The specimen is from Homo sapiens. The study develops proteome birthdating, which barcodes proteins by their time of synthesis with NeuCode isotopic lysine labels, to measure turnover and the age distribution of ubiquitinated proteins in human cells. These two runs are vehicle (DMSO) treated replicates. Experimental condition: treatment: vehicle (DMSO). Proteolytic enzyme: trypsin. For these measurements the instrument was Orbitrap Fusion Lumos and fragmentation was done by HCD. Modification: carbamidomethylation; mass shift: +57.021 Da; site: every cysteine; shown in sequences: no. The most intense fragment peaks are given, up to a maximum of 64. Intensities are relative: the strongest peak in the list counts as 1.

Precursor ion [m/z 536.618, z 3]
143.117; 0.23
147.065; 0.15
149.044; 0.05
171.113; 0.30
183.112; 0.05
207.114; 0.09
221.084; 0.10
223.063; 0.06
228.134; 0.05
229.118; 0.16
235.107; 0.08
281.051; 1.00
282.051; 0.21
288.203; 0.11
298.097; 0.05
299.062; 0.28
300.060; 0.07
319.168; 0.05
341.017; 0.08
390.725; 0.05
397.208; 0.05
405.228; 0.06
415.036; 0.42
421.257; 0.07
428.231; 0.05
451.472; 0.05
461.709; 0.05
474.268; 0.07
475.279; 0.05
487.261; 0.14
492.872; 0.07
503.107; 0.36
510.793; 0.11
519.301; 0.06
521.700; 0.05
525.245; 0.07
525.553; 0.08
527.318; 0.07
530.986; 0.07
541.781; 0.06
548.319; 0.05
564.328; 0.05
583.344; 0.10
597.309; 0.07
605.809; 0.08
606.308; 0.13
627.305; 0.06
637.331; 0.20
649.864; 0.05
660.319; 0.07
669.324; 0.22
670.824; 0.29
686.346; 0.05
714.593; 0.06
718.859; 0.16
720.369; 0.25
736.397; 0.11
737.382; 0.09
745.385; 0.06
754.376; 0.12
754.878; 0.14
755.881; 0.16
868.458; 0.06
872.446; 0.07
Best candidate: INK(gg)SESVVYADIR [probable]
Elemental formula: C69H114N20O24; Matched intensity: 12%; Cleavages seen: 6 of 12; Protein: Myelin protein zero-like protein 1 (MPZL1, O95297); Protein positions: 255-267; Organism: Homo sapiens; Measured neutral mass: 1606.832 Da
Ions assigned: 669.324 = b5-17, 637.331 = y5, 288.203 = y2, 736.397 = y6, 872.446 = b7, 474.268 = y4, 686.346 = b5, 319.168 = y5^2+, 228.134 = b2